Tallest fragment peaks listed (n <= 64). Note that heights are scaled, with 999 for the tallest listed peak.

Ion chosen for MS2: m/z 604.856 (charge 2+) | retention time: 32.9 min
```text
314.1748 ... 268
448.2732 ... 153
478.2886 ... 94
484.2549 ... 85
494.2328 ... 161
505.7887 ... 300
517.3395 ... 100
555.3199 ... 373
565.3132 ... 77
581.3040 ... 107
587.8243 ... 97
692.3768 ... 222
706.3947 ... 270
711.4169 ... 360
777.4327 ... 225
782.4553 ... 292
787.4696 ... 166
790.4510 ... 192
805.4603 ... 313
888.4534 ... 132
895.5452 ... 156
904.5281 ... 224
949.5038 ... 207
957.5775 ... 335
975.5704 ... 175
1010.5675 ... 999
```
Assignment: VVDLAH[Carbamidomethyl]LVASK
Certainty: 90%
Modifications: carbamidomethylation on H6 | Monoisotopic mass: 1207.6925 Da | Cleavages seen: 9 of 10 | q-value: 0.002 | Precursor neutral mass: 1207.697 Da | Stretches of unproven order: S10-K11
Assigned peaks: b3 314.17, y8^2 448.27, y9^2 505.79, y5 517.34, y10^2 555.32, b6 692.38, y6 711.42, y7 782.46, b7 805.46, y8 895.55, b8 904.53, b9 975.57, y9 1010.57

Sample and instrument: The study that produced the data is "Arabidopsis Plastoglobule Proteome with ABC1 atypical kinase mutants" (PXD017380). Species sampled: Arabidopsis thaliana. Sample conditions: strain: Col-0; time: 2.5 weeks growth; medium: soil, 16 hour photoperiod. Digestion: trypsin. Spectra were acquired on Q Exactive.